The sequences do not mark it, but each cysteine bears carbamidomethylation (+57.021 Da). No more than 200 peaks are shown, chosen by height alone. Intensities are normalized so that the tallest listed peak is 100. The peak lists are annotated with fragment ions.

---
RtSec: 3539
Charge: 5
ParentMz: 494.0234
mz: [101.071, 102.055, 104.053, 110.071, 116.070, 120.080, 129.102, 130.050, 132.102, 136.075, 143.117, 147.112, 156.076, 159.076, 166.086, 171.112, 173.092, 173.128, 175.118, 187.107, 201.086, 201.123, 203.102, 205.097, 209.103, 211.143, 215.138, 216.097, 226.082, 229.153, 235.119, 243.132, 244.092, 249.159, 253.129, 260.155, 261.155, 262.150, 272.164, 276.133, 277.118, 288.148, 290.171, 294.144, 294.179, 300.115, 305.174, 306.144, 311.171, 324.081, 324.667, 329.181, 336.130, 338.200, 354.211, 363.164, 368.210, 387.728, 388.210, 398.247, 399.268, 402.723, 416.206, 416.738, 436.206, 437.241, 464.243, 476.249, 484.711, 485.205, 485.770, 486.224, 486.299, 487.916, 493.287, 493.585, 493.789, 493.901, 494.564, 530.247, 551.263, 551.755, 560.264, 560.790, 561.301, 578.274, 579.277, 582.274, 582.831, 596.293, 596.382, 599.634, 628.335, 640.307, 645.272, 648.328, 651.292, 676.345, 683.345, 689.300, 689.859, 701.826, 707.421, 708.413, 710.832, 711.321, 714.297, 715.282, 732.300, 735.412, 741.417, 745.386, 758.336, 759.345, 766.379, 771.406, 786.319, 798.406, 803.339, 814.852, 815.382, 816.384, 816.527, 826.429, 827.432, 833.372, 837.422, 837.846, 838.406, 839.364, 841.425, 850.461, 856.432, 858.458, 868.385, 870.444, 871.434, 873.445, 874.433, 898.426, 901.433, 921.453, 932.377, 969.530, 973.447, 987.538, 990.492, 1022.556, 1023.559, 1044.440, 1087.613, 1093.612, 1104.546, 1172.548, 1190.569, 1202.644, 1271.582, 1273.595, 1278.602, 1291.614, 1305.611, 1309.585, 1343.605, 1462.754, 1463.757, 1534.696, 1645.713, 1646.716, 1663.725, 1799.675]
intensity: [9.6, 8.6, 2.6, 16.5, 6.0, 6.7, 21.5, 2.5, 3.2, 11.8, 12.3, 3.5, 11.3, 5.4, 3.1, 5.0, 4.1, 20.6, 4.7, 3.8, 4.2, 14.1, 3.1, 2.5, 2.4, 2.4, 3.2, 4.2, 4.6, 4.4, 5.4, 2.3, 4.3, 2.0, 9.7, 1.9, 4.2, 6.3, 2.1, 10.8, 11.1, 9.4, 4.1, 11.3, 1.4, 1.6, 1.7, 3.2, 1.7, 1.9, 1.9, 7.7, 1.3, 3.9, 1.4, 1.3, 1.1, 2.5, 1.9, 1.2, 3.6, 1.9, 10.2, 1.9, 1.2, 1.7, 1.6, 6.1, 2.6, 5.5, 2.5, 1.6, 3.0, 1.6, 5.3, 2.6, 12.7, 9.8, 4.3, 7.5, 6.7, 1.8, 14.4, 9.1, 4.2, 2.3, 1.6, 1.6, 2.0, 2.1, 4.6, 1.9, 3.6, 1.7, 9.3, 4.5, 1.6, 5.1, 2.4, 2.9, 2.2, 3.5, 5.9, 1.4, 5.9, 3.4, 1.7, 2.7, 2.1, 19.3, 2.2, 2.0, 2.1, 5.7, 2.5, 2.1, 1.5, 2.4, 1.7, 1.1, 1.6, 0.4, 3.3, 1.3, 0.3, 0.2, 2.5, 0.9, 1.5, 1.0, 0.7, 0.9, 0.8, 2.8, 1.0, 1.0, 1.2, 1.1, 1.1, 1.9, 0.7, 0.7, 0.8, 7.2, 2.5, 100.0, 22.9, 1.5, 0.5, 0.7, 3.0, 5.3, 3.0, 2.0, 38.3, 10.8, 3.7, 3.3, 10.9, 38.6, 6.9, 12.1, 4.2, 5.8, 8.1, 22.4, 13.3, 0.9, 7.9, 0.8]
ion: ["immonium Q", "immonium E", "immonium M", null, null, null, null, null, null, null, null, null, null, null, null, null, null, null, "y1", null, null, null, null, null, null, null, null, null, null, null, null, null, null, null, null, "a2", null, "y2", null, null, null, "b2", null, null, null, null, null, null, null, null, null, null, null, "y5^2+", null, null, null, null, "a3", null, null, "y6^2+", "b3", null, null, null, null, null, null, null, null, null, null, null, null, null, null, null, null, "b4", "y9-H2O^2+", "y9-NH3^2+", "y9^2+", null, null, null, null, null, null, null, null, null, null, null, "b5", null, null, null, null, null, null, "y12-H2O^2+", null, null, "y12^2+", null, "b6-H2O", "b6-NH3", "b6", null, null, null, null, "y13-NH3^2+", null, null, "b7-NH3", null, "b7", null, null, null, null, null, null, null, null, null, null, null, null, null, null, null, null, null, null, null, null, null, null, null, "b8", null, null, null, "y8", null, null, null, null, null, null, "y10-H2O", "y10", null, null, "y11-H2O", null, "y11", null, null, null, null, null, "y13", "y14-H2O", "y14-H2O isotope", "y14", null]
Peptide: RMQNDSAENETAEGEEKRESR
Probability: 99%
PTMs: none
Calculated monoisotopic mass: 2465.0837 Da
Precursor error: -1.3 ppm
Explained intensity: 30%
Bond coverage: 16 of 20
Organism: Mus musculus
Neutral mass: 2465.081 Da

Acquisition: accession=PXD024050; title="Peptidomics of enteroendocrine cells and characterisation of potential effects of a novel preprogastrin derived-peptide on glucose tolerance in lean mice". Material from Mus musculus was analysed. The samples were not digested with a protease. The mass spectrometer used for acquisition was Q Exactive.